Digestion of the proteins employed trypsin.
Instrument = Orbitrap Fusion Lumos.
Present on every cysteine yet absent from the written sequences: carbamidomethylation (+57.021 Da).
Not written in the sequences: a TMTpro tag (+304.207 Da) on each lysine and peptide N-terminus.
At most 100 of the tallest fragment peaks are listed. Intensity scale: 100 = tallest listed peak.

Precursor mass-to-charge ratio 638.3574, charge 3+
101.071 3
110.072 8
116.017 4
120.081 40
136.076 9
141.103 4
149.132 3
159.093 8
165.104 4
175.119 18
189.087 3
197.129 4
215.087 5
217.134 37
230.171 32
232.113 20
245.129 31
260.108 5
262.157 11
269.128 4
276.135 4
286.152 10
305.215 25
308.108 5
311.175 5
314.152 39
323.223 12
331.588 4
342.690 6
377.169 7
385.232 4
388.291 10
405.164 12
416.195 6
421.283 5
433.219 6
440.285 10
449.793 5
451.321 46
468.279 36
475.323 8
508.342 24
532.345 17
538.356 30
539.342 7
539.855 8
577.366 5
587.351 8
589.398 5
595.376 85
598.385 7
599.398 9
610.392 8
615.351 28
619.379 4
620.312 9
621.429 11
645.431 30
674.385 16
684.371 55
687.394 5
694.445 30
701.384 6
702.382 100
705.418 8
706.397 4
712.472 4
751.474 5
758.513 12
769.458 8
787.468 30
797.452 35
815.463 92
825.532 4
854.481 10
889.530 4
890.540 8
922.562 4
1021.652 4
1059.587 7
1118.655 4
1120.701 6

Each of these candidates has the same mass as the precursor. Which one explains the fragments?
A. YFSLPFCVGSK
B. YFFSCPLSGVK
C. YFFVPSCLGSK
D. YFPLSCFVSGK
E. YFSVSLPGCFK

Best fit: A
Per candidate, the matched b and y ions number 10 for A, 4 for B, 5 for C, 6 for D and 5 for E.

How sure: secure
Marked peaks:
120.081 → immonium F
136.076 → immonium Y
217.134 → internal PF-CO
232.113 → internal CV-CO
245.129 → internal PF
260.108 → internal CV
305.215 → tag ion
308.108 → internal FC
405.164 → internal PFC
440.285 → a1
451.321 → y1
468.279 → b1
538.356 → y2
577.366 → y3-H2O
587.351 → a2
595.376 → y3
615.351 → b2
674.385 → a3
684.371 → b3-H2O
694.445 → y4
702.382 → b3
787.468 → a4
797.452 → b4-H2O
815.463 → b4
854.481 → y5
1059.587 → b6